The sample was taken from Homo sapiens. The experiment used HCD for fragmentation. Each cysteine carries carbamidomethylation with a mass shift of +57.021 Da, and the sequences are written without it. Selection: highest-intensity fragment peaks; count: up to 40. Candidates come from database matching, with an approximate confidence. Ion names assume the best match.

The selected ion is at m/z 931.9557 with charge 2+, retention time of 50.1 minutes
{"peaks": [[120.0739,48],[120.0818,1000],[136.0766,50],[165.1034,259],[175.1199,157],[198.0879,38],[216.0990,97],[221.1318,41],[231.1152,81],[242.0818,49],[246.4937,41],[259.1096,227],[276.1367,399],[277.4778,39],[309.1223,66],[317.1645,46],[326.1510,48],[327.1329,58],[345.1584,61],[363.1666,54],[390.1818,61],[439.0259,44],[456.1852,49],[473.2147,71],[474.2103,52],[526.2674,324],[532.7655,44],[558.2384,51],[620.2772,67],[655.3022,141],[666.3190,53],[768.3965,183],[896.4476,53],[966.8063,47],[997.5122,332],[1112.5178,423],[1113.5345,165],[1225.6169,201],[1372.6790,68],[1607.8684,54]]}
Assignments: [(175.1199, "y1"), (526.2674, "y4"), (655.3022, "y5"), (768.3965, "y6"), (896.4476, "y7"), (997.5122, "y8"), (1112.5178, "y9"), (1225.6169, "y10"), (1372.6790, "y11"), (276.1367, "b2"), (390.1818, "b3"), (259.1096, "b2-NH3"), (473.2147, "b4-H2O"), (474.2103, "b4-NH3"), (620.2772, "b5-H2O"), (198.0879, "internal NT-H2O"), (216.0990, "internal NT"), (345.1584, "internal NTF-H2O"), (363.1666, "internal NTF"), (120.0818, "immonium F"), (136.0766, "immonium Y")]
Assignment: FQNTFLDTQLESTYR
Probability correct: 0.99
Molecular formula: C83H123N21O28
Calculated monoisotopic mass: 1861.8846 Da
Error: +6.5 ppm
Share of listed intensity explained: 76%
Cleavages seen: 11 of 14
Protein: BBSome complex member BBS7 (BBS7, Q8IWZ6)
Residues: 545-559
Species: Homo sapiens
Order not shown by the fragments: F1-Q2, S12-Y14